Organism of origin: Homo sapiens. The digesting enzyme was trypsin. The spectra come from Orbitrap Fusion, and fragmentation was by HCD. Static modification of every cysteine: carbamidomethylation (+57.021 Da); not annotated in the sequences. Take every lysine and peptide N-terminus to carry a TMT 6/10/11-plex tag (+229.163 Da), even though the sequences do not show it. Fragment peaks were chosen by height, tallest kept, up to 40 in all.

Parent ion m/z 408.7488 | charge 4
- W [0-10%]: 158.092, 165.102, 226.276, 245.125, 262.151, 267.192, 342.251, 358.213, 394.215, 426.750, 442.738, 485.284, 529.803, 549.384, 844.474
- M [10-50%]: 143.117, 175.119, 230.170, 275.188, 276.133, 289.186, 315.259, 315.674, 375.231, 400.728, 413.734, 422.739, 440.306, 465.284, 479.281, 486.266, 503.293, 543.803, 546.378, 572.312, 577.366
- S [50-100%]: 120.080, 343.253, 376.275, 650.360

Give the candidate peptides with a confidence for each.
RDELTLEGIK, very high

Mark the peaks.
230.170 is cleaved tag; 315.674 is b3++; 376.275 is y1; 413.734 is b5-H2O++; 422.739 is b5++; 479.281 is b6++; 543.803 is b7++; 546.378 is y3; 572.312 is b8++; 844.474 is b5

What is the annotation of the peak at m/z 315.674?
m/z 315.674 is due to b3++, that is, the first 3 residues (RDE), charge 2+.

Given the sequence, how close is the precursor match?
The computed m/z is 408.7488; the error is therefore +0.1 ppm.